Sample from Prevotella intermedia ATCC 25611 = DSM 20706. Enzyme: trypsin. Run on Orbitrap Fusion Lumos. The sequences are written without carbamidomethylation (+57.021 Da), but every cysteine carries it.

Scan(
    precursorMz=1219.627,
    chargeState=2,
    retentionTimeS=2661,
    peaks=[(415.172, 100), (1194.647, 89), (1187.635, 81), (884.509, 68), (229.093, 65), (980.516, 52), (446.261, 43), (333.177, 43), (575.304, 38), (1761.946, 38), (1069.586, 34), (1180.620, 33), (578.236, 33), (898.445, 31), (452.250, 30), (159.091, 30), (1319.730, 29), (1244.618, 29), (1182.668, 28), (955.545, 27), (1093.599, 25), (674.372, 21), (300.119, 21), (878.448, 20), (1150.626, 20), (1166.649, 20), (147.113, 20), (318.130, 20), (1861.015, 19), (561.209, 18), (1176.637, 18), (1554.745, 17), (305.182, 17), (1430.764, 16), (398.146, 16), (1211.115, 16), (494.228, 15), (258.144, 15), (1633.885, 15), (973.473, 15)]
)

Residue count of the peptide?
22 residues in total.

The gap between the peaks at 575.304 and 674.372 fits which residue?
The observed gap, 99.068, agrees with the residue mass of valine (V), 99.068.

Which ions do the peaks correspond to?
147.113 y1; 333.177 y3; 446.261 y4; 575.304 y5; 674.372 y6; 884.509 y8; 955.545 y9; 1069.586 y10; 1182.668 y11; 1319.730 y12; 1633.885 y15; 1761.946 y17; 1861.015 y18; 229.093 b2; 415.172 b3; 578.236 b4; 1554.745 b14; 258.144 y2-18; 1430.764 y13-17; 398.146 b3-17; 561.209 b4-17; 1211.115 parent-17^2; 159.091 W immonium

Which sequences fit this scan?
1. NNWYVGASVQHLNAPLVELGEK, 0.99

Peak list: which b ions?
b2, b3, b4 and b14.

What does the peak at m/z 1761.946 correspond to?
Peak at m/z 1761.946, assigned y17: the last 17 residues (GASVQHLNAPLVELGEK), charge 1+.

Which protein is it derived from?
Type IX secretion system membrane protein PorP/SprF (CUB97_03870, A0A2M8MB84), residues 179 to 200.